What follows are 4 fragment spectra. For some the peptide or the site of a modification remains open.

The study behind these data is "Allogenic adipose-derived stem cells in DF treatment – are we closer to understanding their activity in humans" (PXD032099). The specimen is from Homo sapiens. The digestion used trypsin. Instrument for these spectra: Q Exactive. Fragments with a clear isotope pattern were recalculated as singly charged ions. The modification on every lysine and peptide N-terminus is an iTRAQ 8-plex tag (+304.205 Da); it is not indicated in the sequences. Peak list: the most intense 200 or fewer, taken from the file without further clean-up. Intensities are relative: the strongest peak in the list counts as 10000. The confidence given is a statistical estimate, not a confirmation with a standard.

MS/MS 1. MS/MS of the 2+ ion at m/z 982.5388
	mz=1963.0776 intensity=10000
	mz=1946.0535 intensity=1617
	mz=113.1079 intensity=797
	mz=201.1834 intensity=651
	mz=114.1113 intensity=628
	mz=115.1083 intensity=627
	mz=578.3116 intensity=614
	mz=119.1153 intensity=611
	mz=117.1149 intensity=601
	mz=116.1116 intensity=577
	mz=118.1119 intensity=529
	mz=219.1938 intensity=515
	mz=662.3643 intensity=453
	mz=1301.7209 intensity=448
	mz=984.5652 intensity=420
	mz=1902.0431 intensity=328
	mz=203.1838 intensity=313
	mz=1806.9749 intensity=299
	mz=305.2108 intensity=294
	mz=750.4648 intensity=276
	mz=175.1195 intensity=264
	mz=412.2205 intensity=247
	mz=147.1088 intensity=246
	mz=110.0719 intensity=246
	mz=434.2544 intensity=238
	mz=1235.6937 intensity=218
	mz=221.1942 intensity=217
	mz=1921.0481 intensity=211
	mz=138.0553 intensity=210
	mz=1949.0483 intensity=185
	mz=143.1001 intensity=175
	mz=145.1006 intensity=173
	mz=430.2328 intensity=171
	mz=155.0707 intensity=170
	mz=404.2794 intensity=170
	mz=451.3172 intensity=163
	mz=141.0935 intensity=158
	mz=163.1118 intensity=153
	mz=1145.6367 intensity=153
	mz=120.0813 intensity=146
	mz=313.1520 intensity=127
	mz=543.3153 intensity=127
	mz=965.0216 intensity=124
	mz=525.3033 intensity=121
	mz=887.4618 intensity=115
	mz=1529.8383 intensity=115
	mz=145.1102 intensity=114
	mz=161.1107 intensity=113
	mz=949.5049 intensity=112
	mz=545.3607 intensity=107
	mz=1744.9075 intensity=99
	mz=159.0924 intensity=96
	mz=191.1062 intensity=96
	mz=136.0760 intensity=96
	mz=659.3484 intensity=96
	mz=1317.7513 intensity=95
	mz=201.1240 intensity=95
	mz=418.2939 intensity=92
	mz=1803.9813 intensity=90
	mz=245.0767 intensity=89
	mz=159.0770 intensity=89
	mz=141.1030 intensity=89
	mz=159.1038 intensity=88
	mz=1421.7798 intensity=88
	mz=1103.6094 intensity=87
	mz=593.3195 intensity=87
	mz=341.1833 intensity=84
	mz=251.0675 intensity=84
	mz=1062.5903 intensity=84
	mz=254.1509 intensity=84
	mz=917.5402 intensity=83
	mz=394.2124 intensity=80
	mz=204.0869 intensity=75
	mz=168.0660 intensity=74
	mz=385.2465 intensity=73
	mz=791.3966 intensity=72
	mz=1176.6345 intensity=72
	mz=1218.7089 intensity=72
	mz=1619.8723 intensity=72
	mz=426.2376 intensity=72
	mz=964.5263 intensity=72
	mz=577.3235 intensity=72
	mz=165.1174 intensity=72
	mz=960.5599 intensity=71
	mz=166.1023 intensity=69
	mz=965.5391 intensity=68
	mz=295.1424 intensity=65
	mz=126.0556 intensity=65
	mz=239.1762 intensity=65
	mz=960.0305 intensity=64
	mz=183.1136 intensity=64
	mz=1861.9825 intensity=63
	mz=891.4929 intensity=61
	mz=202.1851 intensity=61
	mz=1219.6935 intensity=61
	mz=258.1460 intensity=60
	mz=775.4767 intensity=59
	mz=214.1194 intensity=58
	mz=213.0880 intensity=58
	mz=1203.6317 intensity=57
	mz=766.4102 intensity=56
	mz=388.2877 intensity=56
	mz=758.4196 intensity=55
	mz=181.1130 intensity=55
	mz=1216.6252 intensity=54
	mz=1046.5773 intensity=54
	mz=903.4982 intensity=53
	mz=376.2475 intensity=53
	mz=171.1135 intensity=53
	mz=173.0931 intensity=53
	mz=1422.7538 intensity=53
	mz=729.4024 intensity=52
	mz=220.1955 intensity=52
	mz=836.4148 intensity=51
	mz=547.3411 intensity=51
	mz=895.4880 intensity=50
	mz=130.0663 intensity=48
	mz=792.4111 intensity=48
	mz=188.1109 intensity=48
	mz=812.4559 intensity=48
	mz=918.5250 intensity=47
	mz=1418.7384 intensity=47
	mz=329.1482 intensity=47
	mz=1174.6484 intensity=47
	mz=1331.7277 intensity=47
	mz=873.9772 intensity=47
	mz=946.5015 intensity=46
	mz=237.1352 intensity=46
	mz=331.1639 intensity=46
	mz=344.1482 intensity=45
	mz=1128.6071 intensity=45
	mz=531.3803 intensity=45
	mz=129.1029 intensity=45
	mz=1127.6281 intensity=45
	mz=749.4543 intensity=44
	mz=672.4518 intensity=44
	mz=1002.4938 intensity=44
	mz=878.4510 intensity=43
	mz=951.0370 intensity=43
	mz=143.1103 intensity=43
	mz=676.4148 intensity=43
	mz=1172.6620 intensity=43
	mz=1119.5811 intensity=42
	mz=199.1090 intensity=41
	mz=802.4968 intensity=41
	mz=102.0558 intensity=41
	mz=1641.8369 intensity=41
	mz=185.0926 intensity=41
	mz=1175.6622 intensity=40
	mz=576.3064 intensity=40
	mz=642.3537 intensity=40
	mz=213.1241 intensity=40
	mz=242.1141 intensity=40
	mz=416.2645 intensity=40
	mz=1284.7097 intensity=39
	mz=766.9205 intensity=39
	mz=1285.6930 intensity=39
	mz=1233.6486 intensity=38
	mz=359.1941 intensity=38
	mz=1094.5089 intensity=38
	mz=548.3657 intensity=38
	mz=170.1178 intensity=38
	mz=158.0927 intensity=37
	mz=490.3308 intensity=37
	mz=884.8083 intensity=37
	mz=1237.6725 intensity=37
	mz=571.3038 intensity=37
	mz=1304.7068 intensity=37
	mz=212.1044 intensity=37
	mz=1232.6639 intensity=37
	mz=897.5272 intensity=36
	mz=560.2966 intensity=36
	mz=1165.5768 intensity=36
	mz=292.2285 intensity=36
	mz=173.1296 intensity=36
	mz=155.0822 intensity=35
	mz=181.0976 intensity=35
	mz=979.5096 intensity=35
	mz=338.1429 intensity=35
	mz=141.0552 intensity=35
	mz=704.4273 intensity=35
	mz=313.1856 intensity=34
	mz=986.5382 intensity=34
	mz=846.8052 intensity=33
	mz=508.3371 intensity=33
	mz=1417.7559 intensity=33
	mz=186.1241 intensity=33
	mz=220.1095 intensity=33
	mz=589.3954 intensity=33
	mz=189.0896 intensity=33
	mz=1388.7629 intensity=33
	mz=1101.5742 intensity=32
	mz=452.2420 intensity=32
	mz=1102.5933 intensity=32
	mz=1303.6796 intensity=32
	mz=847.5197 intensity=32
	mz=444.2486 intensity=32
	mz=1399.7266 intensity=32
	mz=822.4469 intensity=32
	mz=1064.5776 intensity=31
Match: ELDESLQVAERLTR selected as M+1 70%
Precursor neutral mass: 1963.063 Da (M+1 peak)
Matched peaks: 175.1195: y(1) +R, 545.3607: y(4) +RLT, 543.3153: y(9)++, 1172.6620: y(10) +S, 1301.7209: y(11) +E, 1529.8383: y(13) +LD, 434.2544: b(1) +E, 547.3411: b(2) +L, 662.3643: b(3) +D, 791.3966: b(4) +E, 878.4510: b(5) +S, 1119.5811: b(7) +LQ, 1418.7384: b(10) +VAE, 158.0927: y(1)-NH3, 1284.7097: y(11)-NH3, 642.3537: y(11)-H2O++, 1399.7266: y(12)-NH3, 1101.5742: b(7)-H2O, 1963.0776: p, 102.0558: imm. E, 305.2108: tag ion, 113.1079: reporter, 114.1113: reporter, 115.1083: reporter, 116.1116: reporter, 117.1149: reporter, 118.1119: reporter, 119.1153: reporter

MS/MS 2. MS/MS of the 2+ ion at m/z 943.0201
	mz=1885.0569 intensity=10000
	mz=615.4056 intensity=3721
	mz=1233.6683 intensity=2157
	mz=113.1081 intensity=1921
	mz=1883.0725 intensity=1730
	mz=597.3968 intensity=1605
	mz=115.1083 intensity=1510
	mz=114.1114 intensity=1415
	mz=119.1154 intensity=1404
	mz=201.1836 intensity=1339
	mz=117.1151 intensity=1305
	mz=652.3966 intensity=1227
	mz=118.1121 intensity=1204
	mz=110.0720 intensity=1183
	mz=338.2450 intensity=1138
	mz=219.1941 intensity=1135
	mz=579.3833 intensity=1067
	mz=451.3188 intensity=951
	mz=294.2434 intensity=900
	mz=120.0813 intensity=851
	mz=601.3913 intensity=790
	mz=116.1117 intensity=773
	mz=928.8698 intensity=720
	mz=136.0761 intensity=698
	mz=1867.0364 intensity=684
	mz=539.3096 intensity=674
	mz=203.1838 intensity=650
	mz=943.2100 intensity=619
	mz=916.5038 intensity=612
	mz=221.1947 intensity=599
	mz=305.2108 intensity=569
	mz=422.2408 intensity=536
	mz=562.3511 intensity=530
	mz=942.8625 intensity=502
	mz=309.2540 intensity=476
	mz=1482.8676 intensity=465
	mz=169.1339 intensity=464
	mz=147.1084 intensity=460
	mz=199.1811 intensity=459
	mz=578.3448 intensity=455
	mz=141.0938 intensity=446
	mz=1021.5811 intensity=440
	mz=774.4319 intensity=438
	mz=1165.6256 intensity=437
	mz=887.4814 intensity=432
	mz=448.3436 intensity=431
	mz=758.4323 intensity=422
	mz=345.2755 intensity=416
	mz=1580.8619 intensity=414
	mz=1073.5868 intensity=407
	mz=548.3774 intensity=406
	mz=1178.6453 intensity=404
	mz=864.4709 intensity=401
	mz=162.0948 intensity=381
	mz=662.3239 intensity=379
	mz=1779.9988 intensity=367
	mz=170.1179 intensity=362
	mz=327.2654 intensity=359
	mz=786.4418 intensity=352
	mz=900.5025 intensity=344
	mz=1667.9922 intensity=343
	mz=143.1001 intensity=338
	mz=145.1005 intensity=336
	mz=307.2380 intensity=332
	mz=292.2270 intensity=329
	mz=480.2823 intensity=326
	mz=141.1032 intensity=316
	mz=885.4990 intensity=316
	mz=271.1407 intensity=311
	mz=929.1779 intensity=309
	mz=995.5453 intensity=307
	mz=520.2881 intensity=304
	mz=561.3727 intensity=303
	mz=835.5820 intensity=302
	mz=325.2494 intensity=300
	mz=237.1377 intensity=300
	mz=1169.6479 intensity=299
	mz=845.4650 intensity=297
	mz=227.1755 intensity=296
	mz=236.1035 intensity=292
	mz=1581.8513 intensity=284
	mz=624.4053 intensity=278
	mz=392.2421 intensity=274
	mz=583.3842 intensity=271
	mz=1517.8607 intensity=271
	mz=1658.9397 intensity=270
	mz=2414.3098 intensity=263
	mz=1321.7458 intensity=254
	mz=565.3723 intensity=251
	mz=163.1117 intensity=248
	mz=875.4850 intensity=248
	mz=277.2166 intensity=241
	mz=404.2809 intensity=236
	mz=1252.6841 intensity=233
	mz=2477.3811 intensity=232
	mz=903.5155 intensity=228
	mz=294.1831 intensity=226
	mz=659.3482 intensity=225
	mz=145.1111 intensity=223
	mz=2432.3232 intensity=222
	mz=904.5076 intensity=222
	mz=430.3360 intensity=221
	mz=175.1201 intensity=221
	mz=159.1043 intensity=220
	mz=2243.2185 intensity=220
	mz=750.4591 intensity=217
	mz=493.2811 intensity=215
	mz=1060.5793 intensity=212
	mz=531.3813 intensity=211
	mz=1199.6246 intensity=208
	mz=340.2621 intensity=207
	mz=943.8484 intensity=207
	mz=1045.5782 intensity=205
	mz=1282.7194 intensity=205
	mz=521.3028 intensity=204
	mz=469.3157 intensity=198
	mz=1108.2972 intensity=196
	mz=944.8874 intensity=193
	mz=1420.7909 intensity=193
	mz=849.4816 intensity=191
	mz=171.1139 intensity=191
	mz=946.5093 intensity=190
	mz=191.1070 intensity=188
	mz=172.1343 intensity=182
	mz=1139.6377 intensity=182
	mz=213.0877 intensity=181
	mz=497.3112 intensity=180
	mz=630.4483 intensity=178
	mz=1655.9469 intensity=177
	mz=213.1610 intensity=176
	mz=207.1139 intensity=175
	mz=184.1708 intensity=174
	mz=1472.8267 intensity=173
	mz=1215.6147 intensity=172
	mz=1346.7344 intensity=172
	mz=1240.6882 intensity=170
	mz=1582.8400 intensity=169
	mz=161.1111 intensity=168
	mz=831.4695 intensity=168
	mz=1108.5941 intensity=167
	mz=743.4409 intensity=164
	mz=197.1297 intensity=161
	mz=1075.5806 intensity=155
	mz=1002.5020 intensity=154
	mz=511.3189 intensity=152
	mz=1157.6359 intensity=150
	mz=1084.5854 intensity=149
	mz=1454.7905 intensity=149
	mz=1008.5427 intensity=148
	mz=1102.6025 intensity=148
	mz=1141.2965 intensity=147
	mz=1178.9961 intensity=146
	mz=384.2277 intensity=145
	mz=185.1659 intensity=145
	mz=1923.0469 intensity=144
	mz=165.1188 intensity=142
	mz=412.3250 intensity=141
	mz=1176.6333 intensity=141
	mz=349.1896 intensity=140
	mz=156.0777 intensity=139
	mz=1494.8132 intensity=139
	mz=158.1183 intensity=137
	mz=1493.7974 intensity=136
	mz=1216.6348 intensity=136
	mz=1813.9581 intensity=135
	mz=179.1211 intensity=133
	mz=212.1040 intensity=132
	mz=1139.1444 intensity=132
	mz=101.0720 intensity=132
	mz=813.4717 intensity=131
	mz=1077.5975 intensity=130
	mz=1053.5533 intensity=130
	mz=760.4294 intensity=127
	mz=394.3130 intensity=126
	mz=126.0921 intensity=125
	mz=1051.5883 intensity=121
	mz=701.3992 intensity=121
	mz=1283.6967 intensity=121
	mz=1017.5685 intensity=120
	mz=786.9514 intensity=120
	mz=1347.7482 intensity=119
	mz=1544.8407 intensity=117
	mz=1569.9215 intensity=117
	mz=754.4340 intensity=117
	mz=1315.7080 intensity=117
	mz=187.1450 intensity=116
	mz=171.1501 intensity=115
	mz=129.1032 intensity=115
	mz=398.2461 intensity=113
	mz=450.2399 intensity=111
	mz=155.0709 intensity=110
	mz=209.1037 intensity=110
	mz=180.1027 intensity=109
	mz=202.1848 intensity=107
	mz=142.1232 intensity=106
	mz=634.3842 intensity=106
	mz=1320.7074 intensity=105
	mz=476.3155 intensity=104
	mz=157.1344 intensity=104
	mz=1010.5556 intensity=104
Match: SFIPDFAVAIPTFR 50%
Precursor neutral mass: 1884.026 Da
Matched peaks: 175.1201: y(1) +R, 520.2881: y(4) +PTF, 1021.5811: y(9), 1233.6683: y(11) +PD, 1346.7344: y(12) +I, 1493.7974: y(13) +F, 392.2421: b(1) +S, 539.3096: b(2) +F, 652.3966: b(3) +I, 864.4709: b(5) +PD, 1252.6841: b(9), 786.4418: y(7)-NH3, 1216.6348: y(11)-NH3, 521.3028: b(2)-H2O, 634.3842: b(3)-H2O, 511.3189: a(2), 624.4053: a(3), 1885.0569: p, 305.2108: tag ion, 113.1081: reporter, 114.1114: reporter, 115.1083: reporter, 116.1117: reporter, 117.1151: reporter, 118.1121: reporter, 119.1154: reporter, 1347.7482: y(12) isotope, 1494.8132: y(13) isotope

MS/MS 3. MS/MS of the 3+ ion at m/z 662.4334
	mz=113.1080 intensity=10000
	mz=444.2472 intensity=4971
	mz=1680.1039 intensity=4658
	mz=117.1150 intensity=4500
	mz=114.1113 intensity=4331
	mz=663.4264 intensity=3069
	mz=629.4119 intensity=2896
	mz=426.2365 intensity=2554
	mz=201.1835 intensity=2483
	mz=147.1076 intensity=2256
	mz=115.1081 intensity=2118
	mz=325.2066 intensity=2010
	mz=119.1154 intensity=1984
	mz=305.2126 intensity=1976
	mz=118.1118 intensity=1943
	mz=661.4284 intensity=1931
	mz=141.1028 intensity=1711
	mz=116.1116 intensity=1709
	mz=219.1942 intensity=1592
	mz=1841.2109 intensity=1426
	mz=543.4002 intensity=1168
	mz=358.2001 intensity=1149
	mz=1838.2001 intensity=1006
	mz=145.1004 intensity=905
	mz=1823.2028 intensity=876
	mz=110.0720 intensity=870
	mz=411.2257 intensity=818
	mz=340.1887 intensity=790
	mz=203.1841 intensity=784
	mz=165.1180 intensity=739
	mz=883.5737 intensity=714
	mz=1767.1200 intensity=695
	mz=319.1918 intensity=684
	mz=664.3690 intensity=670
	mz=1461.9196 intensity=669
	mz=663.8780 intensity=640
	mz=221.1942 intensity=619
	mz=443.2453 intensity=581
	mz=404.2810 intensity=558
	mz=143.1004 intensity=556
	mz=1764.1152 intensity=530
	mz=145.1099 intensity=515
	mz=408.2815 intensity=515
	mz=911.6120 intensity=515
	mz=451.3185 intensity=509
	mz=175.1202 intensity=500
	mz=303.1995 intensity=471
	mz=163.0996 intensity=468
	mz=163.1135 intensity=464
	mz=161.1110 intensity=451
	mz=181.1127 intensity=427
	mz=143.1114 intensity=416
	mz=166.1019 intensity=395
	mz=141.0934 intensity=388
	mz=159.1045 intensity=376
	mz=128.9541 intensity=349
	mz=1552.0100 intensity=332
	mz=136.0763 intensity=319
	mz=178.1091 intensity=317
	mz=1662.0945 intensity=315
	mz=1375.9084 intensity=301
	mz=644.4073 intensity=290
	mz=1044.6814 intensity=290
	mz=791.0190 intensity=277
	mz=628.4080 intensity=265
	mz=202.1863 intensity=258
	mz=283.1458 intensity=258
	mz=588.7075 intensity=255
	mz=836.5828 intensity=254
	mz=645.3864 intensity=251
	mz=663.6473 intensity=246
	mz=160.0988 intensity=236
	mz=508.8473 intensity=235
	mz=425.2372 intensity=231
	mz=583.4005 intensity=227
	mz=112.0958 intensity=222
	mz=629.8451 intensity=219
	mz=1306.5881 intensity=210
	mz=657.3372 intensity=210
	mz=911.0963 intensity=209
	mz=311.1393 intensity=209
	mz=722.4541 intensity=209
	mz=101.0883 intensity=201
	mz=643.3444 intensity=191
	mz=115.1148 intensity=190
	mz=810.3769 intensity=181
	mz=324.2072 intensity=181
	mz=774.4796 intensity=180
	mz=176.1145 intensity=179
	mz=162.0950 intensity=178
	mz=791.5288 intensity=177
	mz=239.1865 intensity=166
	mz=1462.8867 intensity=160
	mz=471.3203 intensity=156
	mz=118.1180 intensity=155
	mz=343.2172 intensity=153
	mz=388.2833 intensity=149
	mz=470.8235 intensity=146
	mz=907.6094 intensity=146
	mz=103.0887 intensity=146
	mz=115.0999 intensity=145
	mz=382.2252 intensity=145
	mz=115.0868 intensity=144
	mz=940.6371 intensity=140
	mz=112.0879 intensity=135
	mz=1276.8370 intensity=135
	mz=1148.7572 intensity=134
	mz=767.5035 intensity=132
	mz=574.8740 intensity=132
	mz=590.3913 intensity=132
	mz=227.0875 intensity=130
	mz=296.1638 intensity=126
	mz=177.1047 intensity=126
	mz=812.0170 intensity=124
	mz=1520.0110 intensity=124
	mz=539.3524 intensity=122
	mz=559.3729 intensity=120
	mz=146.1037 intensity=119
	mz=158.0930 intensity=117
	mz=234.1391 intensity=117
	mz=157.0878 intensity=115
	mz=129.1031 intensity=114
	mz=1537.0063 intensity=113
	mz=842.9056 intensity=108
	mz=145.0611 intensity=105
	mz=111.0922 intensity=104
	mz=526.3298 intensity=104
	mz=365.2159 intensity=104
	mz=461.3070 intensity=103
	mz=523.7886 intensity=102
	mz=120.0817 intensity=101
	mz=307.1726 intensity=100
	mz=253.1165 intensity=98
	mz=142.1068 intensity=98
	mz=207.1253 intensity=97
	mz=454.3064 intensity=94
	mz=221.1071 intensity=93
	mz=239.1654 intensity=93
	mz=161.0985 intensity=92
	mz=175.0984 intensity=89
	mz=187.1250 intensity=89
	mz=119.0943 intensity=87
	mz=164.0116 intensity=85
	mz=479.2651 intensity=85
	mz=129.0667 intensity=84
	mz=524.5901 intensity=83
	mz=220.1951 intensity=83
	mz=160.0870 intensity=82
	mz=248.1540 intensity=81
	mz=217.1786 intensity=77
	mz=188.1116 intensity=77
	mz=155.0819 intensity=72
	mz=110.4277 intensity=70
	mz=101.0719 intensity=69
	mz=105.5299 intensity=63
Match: VKAHGKK selected as M+1 35%
Precursor neutral mass: 1984.278 Da (M+1 peak)
Matched peaks: 451.3185: y(1) +K, 940.6371: y(3) +GK, 470.8235: y(3)++, 539.3524: y(4)++ +H, 574.8740: y(5)++ +A, 791.0190: y(6)++ +K, 404.2810: b(1) +V, 836.5828: b(2) +K, 907.6094: b(3) +A, 454.3064: b(3)++, 1044.6814: b(4) +H, 767.5035: b(6)++ +GK, 110.0720: imm. H, 305.2126: tag ion, 113.1080: reporter, 114.1113: reporter, 115.1081: reporter, 115.1148: reporter, 116.1116: reporter, 117.1150: reporter, 118.1118: reporter, 118.1180: reporter, 119.1154: reporter

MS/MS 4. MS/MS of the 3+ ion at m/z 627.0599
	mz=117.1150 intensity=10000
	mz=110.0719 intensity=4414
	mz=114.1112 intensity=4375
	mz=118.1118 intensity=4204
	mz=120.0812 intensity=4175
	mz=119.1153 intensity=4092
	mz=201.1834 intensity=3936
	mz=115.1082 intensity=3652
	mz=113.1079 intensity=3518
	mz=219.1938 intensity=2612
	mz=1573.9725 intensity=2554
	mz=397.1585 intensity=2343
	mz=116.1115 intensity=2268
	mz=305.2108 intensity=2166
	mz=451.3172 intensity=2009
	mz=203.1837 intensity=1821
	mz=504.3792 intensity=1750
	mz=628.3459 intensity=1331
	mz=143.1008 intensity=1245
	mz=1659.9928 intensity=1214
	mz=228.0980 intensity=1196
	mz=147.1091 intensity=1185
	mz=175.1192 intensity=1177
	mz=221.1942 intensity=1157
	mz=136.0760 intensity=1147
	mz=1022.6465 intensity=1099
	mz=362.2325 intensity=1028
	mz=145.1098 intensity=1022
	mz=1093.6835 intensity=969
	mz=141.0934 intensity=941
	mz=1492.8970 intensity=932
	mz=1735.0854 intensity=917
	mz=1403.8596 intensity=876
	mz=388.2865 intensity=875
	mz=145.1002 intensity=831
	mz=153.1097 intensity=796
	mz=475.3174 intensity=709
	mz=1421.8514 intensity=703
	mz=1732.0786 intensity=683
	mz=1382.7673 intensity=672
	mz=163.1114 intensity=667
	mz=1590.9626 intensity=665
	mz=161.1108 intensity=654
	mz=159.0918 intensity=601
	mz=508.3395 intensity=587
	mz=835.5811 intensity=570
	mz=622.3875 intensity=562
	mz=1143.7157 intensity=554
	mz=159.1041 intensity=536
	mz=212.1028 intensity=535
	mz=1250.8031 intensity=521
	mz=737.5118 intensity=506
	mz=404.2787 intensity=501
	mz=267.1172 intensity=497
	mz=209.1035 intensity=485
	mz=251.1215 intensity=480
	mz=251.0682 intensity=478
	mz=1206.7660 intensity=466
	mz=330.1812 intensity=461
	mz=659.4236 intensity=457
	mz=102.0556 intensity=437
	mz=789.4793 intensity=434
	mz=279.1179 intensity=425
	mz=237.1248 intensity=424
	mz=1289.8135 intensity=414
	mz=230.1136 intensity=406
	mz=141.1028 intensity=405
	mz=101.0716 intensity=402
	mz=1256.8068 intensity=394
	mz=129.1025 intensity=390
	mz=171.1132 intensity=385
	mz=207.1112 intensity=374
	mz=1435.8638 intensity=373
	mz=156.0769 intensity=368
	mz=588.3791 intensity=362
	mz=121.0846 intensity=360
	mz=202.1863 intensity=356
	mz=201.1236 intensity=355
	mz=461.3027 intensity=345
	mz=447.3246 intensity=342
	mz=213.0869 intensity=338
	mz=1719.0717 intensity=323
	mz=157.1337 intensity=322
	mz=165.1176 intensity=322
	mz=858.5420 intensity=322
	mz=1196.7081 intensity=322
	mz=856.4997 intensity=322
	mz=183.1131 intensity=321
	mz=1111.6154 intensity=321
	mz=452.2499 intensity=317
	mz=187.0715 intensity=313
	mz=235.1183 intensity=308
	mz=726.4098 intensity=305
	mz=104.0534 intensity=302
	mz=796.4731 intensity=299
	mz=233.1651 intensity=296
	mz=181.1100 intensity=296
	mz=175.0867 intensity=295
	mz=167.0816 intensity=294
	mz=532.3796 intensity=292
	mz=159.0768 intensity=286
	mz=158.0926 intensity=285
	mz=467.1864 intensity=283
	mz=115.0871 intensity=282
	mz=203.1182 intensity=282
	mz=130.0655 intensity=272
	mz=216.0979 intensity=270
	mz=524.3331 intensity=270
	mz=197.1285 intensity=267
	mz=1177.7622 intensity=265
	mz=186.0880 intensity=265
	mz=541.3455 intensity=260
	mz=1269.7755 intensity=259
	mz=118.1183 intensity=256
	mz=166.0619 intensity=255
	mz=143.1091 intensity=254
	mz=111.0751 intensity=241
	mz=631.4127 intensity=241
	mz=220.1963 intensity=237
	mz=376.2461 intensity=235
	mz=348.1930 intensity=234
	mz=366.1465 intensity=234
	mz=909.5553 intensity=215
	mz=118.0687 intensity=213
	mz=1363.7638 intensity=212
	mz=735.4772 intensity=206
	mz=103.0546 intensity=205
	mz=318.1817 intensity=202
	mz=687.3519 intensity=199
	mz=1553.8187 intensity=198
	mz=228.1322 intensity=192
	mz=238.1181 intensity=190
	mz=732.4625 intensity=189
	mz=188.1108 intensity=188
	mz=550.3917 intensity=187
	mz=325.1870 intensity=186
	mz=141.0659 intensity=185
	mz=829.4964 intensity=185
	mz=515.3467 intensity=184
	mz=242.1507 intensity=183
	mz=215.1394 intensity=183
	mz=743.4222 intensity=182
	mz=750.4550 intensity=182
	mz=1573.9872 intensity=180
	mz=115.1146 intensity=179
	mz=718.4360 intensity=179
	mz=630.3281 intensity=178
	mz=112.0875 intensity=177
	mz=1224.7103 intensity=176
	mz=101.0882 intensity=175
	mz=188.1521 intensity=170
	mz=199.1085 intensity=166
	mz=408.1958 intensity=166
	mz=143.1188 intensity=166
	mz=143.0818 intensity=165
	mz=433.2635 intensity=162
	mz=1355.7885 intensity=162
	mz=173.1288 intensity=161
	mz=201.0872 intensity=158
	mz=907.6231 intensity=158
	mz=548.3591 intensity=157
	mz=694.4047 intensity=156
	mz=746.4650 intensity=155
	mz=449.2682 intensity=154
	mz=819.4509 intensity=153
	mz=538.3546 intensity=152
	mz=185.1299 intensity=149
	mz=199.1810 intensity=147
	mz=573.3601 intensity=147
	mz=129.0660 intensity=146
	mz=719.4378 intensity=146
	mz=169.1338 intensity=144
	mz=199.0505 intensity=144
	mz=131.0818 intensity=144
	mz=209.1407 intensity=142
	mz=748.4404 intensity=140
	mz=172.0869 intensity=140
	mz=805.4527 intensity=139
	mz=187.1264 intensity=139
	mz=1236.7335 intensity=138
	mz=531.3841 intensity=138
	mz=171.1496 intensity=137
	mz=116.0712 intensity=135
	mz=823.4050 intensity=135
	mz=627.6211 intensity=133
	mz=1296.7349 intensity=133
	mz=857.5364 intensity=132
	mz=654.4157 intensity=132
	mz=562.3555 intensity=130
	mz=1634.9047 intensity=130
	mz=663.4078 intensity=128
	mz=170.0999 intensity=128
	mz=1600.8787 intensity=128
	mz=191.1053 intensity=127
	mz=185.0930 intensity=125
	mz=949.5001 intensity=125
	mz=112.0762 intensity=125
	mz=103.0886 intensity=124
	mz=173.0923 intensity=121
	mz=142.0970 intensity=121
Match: no peptide assigned
Precursor neutral mass: 1878.158 Da